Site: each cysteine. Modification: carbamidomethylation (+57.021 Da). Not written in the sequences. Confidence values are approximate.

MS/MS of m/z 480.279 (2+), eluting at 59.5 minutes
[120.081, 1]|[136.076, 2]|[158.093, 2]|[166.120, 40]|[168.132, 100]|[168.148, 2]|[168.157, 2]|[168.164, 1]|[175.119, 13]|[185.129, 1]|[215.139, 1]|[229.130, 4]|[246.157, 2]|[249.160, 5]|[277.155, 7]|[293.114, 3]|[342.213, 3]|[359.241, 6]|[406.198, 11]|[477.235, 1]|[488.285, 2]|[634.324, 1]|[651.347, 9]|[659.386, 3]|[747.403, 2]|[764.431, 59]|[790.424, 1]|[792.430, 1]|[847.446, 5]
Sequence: (+32.06)-YLYEIAR
How sure: 90%
Formula: C46H66[2H]4N10O12; Monoisotopic mass: 958.5426 Da; Explained intensity: 80%; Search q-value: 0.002; Measured neutral mass: 958.543 Da; Stretches of unproven order: none
Fragment matches: a_1 (168.13), y_6 (764.43), y_1 (175.12), int LYE (406.20), y_5 (651.35), int LY (277.16), y_3 (359.24), int LY-28 (249.16), y_2-17 (229.13), int YE (293.11), y_3-17 (342.21), y_1-17 (158.09), imm(Y) (136.08), y_2 (246.16), y_6-17 (747.40), y_4 (488.29), int YEIA (477.24), y_5-17 (634.32), int IA (185.13)

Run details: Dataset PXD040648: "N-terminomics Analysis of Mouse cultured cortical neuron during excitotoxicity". In terms of species, the sample is from Mus musculus. The sample: strain: C57BL/6; material: primary cortical neurons (embryonic, 7 days in vitro); medium: neurobasal medium with B27; extract: N-terminal peptide enrichment (TAILS); fraction: fraction 2. Digest: trypsin. Run on LTQ Orbitrap, fragmented with HCD.